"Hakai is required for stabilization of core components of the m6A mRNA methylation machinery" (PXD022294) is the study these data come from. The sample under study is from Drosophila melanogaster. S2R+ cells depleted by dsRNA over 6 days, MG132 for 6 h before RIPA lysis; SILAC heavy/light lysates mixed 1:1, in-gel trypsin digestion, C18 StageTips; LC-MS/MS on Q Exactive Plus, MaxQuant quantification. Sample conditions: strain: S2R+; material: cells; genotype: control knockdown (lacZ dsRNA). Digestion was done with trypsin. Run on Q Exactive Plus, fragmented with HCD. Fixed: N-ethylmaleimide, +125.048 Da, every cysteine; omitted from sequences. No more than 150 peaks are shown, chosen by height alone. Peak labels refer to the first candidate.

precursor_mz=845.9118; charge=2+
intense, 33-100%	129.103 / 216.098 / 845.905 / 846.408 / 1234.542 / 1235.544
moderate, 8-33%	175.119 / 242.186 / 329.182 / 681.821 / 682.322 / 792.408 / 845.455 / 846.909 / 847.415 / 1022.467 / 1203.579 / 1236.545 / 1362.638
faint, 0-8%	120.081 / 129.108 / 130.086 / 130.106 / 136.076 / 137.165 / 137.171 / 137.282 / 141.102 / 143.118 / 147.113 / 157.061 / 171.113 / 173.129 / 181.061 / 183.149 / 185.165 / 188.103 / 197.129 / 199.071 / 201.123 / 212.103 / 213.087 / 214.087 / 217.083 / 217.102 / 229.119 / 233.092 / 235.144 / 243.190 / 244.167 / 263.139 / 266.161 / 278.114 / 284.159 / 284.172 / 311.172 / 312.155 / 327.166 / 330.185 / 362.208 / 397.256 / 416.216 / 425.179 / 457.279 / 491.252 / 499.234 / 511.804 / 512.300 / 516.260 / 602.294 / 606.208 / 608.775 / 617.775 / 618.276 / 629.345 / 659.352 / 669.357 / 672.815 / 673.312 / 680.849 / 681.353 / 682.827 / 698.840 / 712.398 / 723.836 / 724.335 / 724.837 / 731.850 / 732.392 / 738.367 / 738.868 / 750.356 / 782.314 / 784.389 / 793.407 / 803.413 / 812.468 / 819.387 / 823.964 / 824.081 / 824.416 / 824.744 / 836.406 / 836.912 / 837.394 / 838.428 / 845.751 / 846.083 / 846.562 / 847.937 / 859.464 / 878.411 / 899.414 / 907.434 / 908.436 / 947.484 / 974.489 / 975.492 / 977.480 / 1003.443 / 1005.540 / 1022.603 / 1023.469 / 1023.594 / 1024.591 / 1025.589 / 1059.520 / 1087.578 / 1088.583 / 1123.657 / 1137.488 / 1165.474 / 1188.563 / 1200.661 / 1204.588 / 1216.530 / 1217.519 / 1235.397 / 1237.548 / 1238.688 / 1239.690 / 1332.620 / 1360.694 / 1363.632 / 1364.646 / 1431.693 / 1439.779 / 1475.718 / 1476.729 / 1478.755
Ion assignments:
175.119 → y1 +R
516.260 → y3 +CI
629.345 → y4 +I
792.408 → y5 +Y
907.434 → y6 +D
1022.467 → y7 +D
1137.488 → y8 +D
1234.542 → y9 +P
617.775 → y9++
1362.638 → y10 +K
681.821 → y10++
1475.718 → y11 +I
738.367 → y11++
216.098 → b2 +SQ
329.182 → b3 +I
457.279 → b4 +K
669.357 → b6 +PD
784.389 → b7 +D
899.414 → b8 +D
499.234 → y3-NH3
1216.530 → y9-H2O
608.775 → y9-H2O++
672.815 → y10-H2O++
673.312 → y10-NH3++
199.071 → b2-NH3
311.172 → b3-H2O
312.155 → b3-NH3
188.103 → a2
836.912 → prec-H2O++
837.394 → prec-NH3++
845.905 → prec++
213.087 → internal PD
242.186 → internal IK
606.208 → internal PDDDY
136.076 → imm Y
217.102 → b2 13C
243.190 → internal IK 13C
330.185 → b3 13C
618.276 → y9++ 13C
682.322 → y10++ 13C
682.827 → y10++ 13C2
738.868 → y11++ 13C
793.407 → y5 13C
846.408 → prec++ 13C
846.909 → prec++ 13C2
847.415 → prec++ 13C3
908.436 → y6 13C
1023.469 → y7 13C
1235.544 → y9 13C
1236.545 → y9 13C2
1237.548 → y9 13C3
1363.632 → y10 13C
1364.646 → y10 13C2
1476.729 → y11 13C
Match: SQIKPDDDYICIR
Estimated confidence: 99%
Precursor mass error: +3.4 ppm
Intensity explained: 72%
Bonds covered: 10 of 12
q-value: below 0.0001
Protein match: Lysine-specific demethylase 5 (Kdm5, Q9VMJ7)
Position in protein: 1792-1804
Protein's organism: Drosophila melanogaster
Stretches of unproven order: S1-Q2, C11-I12